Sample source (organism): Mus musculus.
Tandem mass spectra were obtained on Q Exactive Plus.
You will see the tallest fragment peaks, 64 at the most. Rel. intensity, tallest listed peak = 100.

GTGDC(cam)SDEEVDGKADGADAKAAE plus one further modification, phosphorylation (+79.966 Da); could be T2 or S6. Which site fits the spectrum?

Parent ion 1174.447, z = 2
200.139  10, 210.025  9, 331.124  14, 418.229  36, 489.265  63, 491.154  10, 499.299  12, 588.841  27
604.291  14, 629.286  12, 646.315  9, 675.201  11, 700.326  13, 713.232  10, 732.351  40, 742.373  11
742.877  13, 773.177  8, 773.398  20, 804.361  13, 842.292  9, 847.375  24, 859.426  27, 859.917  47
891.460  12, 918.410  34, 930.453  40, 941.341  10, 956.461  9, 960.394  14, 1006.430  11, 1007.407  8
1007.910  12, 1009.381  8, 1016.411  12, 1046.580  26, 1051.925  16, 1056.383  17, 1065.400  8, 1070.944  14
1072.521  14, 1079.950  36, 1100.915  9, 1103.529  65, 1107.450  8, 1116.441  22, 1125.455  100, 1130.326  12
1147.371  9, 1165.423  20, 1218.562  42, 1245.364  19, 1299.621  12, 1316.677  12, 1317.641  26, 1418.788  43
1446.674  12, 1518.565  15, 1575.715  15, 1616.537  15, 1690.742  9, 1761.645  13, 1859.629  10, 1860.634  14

It is on S6, making the peptide GTGDC(cam)S(ph)DEEVDGKADGADAKAAE. On the basis of b4 at 331.124, b5 at 491.154 and y19^2+ at 1009.381, the site that fits is S6, not T2.

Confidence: 0.99
Annotation: precursor-98^2+ (1125.455), y12 (1103.529), y5 (489.265), y13 (1218.562), y8 (732.351), y4 (418.229), y10 (918.410), y14 (1317.641), y9 (847.375), precursor-18^2+ (1165.423), b11 (1245.364), b21-18^2+ (1056.383), b22-98^2+ (1051.925), b15-98 (1518.565), b15 (1616.537), y16 (1575.715), b18 isotope (1860.634), y19-98^2+ (960.394), b4 (331.124), y6 (604.291), b18-98 (1761.645), y15 (1446.674), y14-18 (1299.621), b10 (1130.326), b21-98^2+ (1016.411), b7-98 (675.201), b5 (491.154), b18 (1859.629), internal KA (200.139), b11-98 (1147.371), b22^2+ (1100.915), y17 (1690.742), b7 (773.177), b21^2+ (1065.400), y19^2+ (1009.381)